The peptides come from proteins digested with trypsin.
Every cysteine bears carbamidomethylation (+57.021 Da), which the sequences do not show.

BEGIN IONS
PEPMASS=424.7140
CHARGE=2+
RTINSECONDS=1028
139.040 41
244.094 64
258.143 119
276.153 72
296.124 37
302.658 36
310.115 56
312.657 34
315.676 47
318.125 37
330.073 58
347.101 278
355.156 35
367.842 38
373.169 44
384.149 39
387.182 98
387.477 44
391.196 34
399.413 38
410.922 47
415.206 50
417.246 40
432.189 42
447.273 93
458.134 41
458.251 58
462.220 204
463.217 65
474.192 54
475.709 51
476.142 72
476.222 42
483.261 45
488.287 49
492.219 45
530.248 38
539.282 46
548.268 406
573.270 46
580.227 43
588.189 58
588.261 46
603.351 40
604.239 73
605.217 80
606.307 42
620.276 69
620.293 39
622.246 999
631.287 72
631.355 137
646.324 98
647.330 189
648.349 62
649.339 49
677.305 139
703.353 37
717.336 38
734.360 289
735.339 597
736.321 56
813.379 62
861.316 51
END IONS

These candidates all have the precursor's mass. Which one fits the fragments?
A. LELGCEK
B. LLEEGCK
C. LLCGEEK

The answer is C.

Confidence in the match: probable, 95%
Labelled peaks: 622.25 is y5+, 735.34 is y6+, 347.10 is CGE internal, 462.22 is y4+, 258.14 is y2-H2O+, 387.18 is y3-H2O+, 605.22 is y5-NH3+, 604.24 is y5-H2O+, 276.15 is y2+, 476.14 is CGEE internal, 573.27 is b5+, 717.34 is y6-H2O+